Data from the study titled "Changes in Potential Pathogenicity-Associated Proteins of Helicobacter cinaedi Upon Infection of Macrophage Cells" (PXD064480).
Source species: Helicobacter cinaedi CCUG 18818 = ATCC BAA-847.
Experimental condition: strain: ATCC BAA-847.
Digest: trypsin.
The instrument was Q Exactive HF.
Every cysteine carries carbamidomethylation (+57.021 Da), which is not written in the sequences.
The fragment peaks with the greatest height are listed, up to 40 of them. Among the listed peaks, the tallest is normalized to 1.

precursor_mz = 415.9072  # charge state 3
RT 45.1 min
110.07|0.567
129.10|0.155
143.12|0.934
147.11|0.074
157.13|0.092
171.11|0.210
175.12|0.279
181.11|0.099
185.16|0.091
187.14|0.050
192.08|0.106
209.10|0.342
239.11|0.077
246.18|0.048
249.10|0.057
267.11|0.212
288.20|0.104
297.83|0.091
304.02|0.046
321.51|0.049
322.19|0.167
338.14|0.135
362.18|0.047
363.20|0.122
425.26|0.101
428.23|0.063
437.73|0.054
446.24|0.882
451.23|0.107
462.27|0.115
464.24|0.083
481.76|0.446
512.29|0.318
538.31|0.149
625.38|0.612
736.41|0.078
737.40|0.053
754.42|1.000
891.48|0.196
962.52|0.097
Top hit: AVIAHELSHIR (very high, 99%)
Formula: C55H92N18O15
Calculated mass: 1244.6990 Da
Explained intensity: 85%
Bonds covered: 9 of 10
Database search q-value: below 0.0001
Protein match: Heat shock protein (htpX, A0AAI8MIZ8)
Observed mass: 1244.700 Da
Order not fixed by the main ion series: A1-V2
Identified fragments:
  110.07 immonium H
  143.12 a2
  171.11 b2
  175.12 y1
  181.11 internal AH-CO
  209.10 internal AH
  239.11 internal HE-CO
  249.10 internal HE-H2O
  267.11 internal HE
  288.20 y2
  321.51 y8+++
  322.19 internal IAH
  338.14 internal AHE
  425.26 y3
  437.73 y7-NH3++
  446.24 y7++
  451.23 internal IAHE
  481.76 y8++
  512.29 y4
  538.31 y9++
  625.38 y5
  736.41 y6-H2O
  754.42 y6
  891.48 y7
  962.52 y8